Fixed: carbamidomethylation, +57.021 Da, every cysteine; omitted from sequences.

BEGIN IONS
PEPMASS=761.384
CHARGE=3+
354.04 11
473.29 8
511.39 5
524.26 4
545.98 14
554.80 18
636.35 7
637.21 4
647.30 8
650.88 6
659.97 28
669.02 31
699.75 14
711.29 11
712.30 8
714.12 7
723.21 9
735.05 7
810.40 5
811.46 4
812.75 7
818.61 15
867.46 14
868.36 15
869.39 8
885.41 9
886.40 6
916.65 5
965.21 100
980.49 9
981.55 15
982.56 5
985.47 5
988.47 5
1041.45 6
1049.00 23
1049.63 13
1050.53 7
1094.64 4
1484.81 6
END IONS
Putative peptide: ANPAPPVGPALGQAGVNIM(+15.99)GFCK
Estimated confidence: 90%
Modified residues: oxidation on M19
Calculated mass: 2281.1347 Da
Backbone bonds with an ion: 9 of 22
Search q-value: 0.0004
From protein: Large ribosomal subunit protein uL11 (rplK, Q06796)
Matched peaks: 354.04 = b4 | 511.39 = y4 | 647.30 = b7 | 699.75 = b16++ | 818.61 = y16++ | 868.36 = y7-NH3 or y17++ | 885.41 = y7 | 916.65 = y18++ | 965.21 = y19++ | 985.47 = b11 | 988.47 = b21++ | 1041.45 = y9 | 1049.00 = y21++

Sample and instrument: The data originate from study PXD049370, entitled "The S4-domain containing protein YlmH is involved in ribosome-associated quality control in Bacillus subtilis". The sample analysed here came from Bacillus subtilis subsp. subtilis str. 168. Conditions of this sample: strain: 168; material: cells; medium: LB; extract: anti-FLAG affinity pull-down, in-gel tryptic digest. The protease here was trypsin. What were the spectra measured on? Q Exactive Plus. Fragments were measured at unit resolution, so match them within 0.5 m/z.